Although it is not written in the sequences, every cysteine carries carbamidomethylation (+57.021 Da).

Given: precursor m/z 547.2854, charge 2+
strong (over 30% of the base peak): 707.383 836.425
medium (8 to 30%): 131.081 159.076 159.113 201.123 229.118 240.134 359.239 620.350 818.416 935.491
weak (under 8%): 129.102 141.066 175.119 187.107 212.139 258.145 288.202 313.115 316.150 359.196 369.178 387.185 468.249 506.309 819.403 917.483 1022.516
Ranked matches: {"ASVESNFALR": "99%"}
PTMs: none | Elemental formula: C47H76N14O16 | Calculated monoisotopic mass: 1092.5564 Da | Precursor error: -0.1 ppm | Intensity explained: 98% | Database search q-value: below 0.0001 | Taxon: Escherichia coli | Residues the ladder does not order: none
Peaks accounted for: 131.081 = a2, 141.066 = b2-H2O, 159.076 = b2, 159.113 = internal SV-CO, 175.119 = y1, 187.107 = internal SV, 201.123 = internal VE-CO, 229.118 = internal VE, 240.134 = b3-H2O, 258.145 = b3, 288.202 = y2, 316.150 = internal SVE, 359.239 = y3, 369.178 = b4-H2O, 387.185 = b4, 468.249 = y8++, 506.309 = y4, 620.350 = y5, 707.383 = y6, 818.416 = y7-H2O, 819.403 = y7-NH3, 836.425 = y7, 917.483 = y8-H2O, 935.491 = y8, 1022.516 = y9

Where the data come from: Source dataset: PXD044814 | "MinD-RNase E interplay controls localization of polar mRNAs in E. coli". Organism: Escherichia coli. Recorded for this sample: strain: chi1488 (minicell-producing); material: minicells (cell poles); extract: anti-GFP pull-down of MS2-GFP-bound RNA, on-bead tryptic digest. Proteins were proteolysed with trypsin. Spectrometer: Q Exactive Plus. Fragment peaks have been charge-reduced to 1+ wherever their charge could be determined.